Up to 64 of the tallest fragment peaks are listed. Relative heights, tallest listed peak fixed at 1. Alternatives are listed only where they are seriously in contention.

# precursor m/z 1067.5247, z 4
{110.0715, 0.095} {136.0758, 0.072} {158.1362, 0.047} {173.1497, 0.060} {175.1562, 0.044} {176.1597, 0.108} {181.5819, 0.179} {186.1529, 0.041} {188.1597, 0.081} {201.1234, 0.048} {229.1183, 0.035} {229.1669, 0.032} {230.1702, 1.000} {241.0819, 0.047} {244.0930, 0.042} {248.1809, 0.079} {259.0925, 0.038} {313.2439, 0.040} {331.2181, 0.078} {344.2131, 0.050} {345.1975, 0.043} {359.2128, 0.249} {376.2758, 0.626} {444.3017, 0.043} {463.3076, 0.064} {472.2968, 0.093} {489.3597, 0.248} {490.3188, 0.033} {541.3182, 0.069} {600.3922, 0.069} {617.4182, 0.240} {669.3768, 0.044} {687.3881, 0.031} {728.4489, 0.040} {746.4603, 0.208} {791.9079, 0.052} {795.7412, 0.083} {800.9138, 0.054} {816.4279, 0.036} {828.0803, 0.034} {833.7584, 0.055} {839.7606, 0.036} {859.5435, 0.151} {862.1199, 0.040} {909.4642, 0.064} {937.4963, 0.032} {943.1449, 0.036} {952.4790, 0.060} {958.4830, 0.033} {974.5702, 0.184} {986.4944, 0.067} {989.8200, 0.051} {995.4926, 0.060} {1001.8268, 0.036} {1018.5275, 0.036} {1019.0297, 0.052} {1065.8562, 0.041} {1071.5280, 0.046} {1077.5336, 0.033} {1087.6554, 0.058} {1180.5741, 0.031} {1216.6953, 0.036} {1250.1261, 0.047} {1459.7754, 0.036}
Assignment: [TMT6plex]-EISQEES[Phospho]NK[TMT6plex]DS[Phospho]K[TMT6plex]ENDNINEEIDIEQLK[TMT6plex]
Confidence: highly likely, 95%
Lower-ranked matches: -
Formula: C162[13C]16H294N40[15N]4O71P2; Calculated monoisotopic mass: 4266.0641 Da; Share of listed intensity explained: 64%; Bond coverage: 13 of 26; Measured neutral mass: 4266.070 Da; Stretches of unproven order: S3-Q4, E6-I17, N18-E19
Peak annotations: int IS 201.1234, int ID 229.1183, tag ion 230.1702, int EE-H2O 241.0819, int EN 244.0930, int EE 259.0925, a_1 331.2181, b_1 359.2128, y_1 376.2758, a_2 444.3017, b_2 472.2968, y_2 489.3597, b_3-H2O 541.3182, y_3-NH3 600.3922, y_3 617.4182, b_4-H2O 669.3768, b_4 687.3881, y_4-H2O 728.4489, y_4 746.4603, b_10-H3PO4^2+ 800.9138, b_5 816.4279, y_5 859.5435, y_6 974.5702, y_7 1087.6554, y_8 1216.6953, y_10 1459.7754

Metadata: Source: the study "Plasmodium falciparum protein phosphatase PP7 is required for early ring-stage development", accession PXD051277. The sample analysed here came from Plasmodium falciparum 3D7. Sample details: strain: 3D7 DiCre PP7-HA:loxP; material: schizonts (saponin-lysed parasite pellet); medium: RPMI 1640 with Albumax II in human erythrocytes; extract: SMOAC phosphopeptide enrichment, basic reversed-phase fractionation; tmt channels: vehicle (DMSO) vs rapamycin-induced PP7 disruption, 5 each; fraction: fraction 4. Cleaved with trypsin. Fragmentation: HCD; instrument: Orbitrap Eclipse.